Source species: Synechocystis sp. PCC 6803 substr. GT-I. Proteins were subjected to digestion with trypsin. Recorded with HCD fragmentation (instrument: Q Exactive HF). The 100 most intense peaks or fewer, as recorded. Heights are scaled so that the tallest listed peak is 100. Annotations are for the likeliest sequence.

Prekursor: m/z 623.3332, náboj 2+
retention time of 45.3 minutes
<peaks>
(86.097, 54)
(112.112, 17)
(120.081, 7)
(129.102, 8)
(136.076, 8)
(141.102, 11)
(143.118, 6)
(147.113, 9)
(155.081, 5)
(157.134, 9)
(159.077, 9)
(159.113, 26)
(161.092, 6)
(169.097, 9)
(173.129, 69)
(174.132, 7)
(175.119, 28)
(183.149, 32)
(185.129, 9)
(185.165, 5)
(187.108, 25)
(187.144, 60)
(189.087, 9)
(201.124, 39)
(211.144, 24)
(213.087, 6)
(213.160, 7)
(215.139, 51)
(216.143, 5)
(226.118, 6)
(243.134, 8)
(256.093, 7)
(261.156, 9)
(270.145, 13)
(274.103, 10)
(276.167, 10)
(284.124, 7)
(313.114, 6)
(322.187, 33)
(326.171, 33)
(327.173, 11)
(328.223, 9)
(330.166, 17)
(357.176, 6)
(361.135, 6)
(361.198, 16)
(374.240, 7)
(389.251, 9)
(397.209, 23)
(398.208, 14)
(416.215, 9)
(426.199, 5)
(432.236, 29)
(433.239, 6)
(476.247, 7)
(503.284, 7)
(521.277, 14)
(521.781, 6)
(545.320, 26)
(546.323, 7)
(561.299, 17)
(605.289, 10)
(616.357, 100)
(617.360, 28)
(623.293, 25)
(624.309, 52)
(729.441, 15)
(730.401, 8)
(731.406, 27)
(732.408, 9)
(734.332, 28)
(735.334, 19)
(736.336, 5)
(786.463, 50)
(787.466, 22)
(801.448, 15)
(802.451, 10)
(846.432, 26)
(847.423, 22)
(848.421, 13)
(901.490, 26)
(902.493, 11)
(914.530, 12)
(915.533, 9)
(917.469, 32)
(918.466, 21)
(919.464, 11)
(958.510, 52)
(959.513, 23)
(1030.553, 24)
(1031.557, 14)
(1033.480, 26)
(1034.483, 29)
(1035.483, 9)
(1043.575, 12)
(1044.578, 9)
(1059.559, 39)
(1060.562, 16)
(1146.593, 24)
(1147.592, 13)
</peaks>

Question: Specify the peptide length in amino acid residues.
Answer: 12 residues in total.

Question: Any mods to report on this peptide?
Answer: No, there is none to report.

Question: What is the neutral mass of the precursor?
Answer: 1244.652 Da, which is the difference m/z − 1.00728 multiplied by 2.

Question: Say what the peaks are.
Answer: 175.12 is y1 +R, 361.20 is y2 +W, 432.24 is y3 +A, 545.32 is y4 +L, 616.36 is y5 +A, 729.44 is y6 +I, 786.46 is y7 +G, 901.49 is y8 +D, 958.51 is y9 +G, 1059.56 is y10 +T, 1146.59 is y11 +S, 187.11 is b2 +VS, 521.28 is y10-H2O²⁺, 169.10 is b2-H2O, 270.15 is b3-H2O, 159.11 is a2, 256.09 is internal TGD-H2O, 274.10 is internal TGD, 357.18 is internal DGIA, 361.14 is internal STGD, 86.10 is immonium L/I, 433.24 is y3 13C, 521.78 is y10-H2O²⁺ 13C, 546.32 is y4 13C, 617.36 is y5 13C, 787.47 is y7 13C, 902.49 is y8 13C, 959.51 is y9 13C, 1060.56 is y10 13C, 1147.59 is y11 13C

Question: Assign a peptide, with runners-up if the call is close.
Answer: VSTGDGIALAWR
Posterior probability: 0.99

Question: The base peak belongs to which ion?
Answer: What appears at m/z 616.357 is y5, namely the last 5 residues (ALAWR), charge 1+.

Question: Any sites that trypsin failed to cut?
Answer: Count: 0.